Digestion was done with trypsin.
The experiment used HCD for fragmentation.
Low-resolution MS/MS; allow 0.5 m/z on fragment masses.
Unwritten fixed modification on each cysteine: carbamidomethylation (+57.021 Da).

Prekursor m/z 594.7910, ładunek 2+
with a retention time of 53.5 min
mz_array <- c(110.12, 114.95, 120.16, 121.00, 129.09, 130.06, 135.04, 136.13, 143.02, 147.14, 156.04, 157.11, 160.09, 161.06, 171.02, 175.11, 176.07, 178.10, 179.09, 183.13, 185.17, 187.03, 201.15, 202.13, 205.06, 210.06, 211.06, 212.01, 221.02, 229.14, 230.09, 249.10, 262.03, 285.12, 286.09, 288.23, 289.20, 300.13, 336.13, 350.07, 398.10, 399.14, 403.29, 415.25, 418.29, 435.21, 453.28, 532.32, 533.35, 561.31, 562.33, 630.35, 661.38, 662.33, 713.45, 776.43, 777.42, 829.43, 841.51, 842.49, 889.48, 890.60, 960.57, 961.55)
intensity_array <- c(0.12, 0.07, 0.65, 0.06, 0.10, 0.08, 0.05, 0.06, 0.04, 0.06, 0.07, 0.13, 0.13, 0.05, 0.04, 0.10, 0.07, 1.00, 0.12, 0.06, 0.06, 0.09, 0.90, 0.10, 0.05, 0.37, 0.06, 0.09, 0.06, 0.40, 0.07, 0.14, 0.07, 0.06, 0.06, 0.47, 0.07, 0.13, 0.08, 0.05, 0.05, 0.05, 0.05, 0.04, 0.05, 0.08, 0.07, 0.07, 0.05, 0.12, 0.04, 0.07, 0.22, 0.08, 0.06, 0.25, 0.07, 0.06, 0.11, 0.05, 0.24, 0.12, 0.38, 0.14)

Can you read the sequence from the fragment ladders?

At charge 2+, a precursor m/z of 594.7910 gives a neutral mass of 1187.567 Da.

In the y series, reading runs from the C-terminus and begins at water plus a proton (19.018):
y1 175.11: +156.09 = R
y2 288.23: +113.12 = L/I
y3 403.29: +115.06 = D
y4 532.32: +129.03 = E
y5 661.38: +129.06 = E
y6 776.43: +115.05 = D
y7 889.48: +113.05 = L/I
y8 960.57: +71.09 = A
Gap from the last y ion to MH+: 228.00 = a gap that fits D + L/I, or E + V, or M + P, or N + N (order open)

b ladder (N-terminus first), start = proton (1.007):
b2 229.14: +228.13 = a gap that fits D + L/I, or E + V, or M + P, or N + N (order open)
b3 300.13: +70.99 = A

That gives (228.13 Da)ALDEEDLR; these steps do not settle the rest. L = Leu or Ile.

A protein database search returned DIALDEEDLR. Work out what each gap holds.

- DI: calculated 228.111, observed 228.13
Total: 1187.567 Da calculated, 1187.567 Da from the precursor.

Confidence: 99%
Marked peaks: y1-H2O = 157.11; y1 = 175.11; a2 = 201.15; b2 = 229.14; y2 = 288.23; b3 = 300.13; y3 = 403.29; y4 = 532.32; y5 = 661.38; y5 13C = 662.33; y6 = 776.43; y6 13C = 777.42; y7 = 889.48; y7 13C = 890.60; y8 = 960.57; y8 13C = 961.55